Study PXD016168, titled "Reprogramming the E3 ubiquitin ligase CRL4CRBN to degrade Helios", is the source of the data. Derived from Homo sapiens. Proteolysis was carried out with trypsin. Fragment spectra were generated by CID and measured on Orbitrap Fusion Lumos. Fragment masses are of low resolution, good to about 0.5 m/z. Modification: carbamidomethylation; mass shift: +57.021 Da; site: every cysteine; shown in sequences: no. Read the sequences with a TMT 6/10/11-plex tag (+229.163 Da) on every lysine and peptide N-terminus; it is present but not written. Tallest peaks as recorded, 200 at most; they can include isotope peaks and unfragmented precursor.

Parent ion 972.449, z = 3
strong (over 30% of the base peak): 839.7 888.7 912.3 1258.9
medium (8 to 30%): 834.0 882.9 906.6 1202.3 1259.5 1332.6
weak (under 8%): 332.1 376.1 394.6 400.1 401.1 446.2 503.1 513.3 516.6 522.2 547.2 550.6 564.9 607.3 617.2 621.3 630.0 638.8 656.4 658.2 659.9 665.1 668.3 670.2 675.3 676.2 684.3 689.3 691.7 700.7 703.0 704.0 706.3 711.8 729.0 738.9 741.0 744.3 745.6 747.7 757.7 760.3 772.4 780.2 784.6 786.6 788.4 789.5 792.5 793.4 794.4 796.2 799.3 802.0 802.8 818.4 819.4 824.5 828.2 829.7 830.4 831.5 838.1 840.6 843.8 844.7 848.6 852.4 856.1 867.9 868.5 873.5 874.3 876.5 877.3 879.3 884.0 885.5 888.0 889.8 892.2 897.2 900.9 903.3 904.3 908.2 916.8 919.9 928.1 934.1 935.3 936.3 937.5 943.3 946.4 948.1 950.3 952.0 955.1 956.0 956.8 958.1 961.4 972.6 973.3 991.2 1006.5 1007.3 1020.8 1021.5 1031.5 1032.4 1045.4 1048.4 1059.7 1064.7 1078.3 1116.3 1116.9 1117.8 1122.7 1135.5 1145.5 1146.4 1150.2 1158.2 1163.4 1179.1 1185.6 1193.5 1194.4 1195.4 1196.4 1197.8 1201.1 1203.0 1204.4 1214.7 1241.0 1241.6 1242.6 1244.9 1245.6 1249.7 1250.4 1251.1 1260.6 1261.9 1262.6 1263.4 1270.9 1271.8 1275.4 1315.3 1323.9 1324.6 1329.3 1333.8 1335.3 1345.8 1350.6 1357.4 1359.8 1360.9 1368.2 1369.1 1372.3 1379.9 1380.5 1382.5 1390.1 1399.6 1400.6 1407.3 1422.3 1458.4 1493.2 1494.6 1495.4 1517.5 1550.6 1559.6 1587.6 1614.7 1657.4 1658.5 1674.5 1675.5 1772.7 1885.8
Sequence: TSEQLDQPISACCFNHNGNIFAY - secure, 99%
Modifications: only the fixed ones; Chemical formula: C123[13C]4H188N33[15N]O41S2; Intensity explained: 31%; Bond coverage: 10 of 22; Specificity: one end was not made by the enzyme; Order taken from the database: T1-D6, S10-H16, A22-Y23
Peak labels:
m/z 564.9: b8++
m/z 838.1: y14++
m/z 903.3: b6+
m/z 904.3: b6+ isotope
m/z 943.3: y16++
m/z 1031.5: b7+
m/z 1059.7: b16++
m/z 1116.9: b17++
m/z 1145.5: b18++
m/z 1202.3: b19++
m/z 1241.6: b9+
m/z 1242.6: b9+ isotope
m/z 1258.9: b20++
m/z 1332.6: b21++